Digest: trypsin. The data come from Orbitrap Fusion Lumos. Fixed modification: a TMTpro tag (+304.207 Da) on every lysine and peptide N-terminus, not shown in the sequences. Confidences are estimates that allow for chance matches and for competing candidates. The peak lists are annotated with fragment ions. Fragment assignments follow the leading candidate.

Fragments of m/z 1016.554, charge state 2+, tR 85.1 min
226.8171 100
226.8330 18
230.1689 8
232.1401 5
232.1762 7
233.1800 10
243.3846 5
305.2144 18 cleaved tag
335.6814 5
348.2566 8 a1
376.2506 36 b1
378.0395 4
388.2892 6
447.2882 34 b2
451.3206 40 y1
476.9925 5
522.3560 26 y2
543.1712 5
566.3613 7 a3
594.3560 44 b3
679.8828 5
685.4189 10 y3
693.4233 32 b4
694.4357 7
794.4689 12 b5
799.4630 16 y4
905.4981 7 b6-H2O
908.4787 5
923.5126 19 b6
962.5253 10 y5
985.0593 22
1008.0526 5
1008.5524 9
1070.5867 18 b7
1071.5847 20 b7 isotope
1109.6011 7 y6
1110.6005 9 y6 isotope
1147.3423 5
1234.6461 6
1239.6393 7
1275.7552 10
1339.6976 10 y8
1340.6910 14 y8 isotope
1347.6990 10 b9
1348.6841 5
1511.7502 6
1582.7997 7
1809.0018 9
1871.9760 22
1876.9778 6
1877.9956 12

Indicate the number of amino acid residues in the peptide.
12 residues long.

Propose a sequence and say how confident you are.
1. AAFVTEFYNYAK (99%)

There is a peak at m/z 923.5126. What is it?
Assignment for m/z 923.5126: b6, i.e. the first 6 residues (AAFVTE), charge 1+.

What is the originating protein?
Protein-tyrosine phosphatase 2 (Bd1204, Q6MNP0), residues 266 to 277.